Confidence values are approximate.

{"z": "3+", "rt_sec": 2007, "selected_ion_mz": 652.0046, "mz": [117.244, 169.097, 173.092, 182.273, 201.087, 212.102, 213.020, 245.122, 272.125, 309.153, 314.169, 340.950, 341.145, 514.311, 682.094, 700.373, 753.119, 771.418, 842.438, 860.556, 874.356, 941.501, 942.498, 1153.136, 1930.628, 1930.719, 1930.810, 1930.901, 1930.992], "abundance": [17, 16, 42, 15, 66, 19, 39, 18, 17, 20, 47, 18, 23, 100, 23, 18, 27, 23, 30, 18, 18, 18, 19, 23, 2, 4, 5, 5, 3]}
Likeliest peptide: AEASAPAASTGVVAAADPNKR (90%)
Mods: none
Elemental formula: C81H136N26O30
Calculated monoisotopic mass: 1952.9916 Da
Precursor mass error: +0.2 ppm
Share of listed intensity explained: 56%
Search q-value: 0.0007
Observed mass: 1952.992 Da
Stretches of unproven order: A1-E2, S4-V12, A16-D17, P18-R21
Identified fragments: 514.311 y4, 201.087 b2, 173.092 a2, 842.438 y8, 341.145 b4-H2O, 771.418 y7, 942.498 y9 M+1, 212.102 internal PN, 700.373 y6, 941.501 y9, 272.125 b3, 169.097 internal AP

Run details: Protein cleavage by trypsin. The data come from Q Exactive HF.